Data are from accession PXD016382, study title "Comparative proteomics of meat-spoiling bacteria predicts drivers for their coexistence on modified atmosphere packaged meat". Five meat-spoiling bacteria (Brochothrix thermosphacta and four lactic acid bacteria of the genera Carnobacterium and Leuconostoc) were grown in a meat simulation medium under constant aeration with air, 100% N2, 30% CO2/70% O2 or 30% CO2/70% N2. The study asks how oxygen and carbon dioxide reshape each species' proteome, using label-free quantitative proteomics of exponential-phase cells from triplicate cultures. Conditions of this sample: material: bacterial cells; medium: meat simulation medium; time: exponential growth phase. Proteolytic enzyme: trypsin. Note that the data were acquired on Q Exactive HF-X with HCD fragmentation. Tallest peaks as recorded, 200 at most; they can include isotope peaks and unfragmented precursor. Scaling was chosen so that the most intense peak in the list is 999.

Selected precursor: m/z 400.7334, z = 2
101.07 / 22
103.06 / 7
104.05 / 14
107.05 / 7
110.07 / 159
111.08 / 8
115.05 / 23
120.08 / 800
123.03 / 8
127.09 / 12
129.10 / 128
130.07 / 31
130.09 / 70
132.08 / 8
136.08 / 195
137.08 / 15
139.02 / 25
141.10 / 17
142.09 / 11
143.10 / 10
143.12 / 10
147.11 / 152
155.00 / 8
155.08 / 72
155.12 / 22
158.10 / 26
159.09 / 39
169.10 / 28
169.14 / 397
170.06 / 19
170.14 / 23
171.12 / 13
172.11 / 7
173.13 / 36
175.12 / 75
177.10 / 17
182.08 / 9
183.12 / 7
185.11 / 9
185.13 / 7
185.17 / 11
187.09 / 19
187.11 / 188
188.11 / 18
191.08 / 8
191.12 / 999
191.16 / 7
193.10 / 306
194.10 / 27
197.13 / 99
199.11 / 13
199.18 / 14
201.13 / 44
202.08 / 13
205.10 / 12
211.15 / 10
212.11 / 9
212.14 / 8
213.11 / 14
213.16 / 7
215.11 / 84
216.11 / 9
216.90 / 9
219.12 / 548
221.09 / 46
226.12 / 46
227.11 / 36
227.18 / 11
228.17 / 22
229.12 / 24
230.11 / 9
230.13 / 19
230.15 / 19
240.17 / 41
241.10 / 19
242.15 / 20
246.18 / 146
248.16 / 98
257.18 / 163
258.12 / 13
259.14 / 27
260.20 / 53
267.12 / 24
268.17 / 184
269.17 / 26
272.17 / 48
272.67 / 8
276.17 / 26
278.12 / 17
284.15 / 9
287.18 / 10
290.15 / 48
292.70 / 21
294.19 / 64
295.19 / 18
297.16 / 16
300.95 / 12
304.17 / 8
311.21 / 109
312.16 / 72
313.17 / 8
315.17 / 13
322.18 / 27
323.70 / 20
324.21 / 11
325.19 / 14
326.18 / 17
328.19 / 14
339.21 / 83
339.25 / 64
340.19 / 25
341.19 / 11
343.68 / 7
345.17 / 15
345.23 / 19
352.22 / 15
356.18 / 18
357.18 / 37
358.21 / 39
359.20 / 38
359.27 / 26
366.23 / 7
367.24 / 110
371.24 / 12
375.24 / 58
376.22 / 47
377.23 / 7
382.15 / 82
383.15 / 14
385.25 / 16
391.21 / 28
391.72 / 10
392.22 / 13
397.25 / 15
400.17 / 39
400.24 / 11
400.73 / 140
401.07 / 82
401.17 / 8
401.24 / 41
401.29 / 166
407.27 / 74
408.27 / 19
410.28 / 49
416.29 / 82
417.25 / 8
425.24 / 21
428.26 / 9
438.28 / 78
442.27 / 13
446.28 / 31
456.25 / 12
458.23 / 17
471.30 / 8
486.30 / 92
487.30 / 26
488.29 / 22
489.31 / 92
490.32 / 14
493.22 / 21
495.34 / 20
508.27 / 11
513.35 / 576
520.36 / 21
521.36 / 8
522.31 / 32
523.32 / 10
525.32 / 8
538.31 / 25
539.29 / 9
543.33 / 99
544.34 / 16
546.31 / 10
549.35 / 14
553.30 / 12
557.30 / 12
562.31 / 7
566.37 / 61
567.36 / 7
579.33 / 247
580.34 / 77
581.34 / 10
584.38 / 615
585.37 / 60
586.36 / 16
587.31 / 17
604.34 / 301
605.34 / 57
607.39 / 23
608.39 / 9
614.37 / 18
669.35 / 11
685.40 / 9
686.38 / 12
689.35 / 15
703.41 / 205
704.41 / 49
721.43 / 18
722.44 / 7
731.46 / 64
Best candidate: PVDIQTK - 99%
Chemical formula: C35H61N9O12 | Calculated mass: 799.4440 Da | Error: +10.3 ppm | Explained intensity: 19% | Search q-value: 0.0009 | Observed mass: 799.452 Da | Residues the ladder does not order: none
Assignments: imm(Q) 101.07, y1-H2O 129.10, y1-NH3 130.09, y1 147.11, a2 169.14, a2 M+1 170.14, b2 197.13, y2-H2O 230.15, y2 248.16, b3 312.16, y3-H2O 358.21, y3-NH3 359.20, y3 376.22, y3 M+1 377.23, prec-NH3++ 392.22, a4 397.25, prec++ 400.73, prec++ M+1 401.24, b4 425.24, y4-H2O 471.30, y4 489.31, y4 M+1 490.32, b5 553.30, y5-NH3 587.31, y5 604.34, y5 M+1 605.34, y6-H2O 685.40, y6-NH3 686.38, y6 703.41, y6 M+1 704.41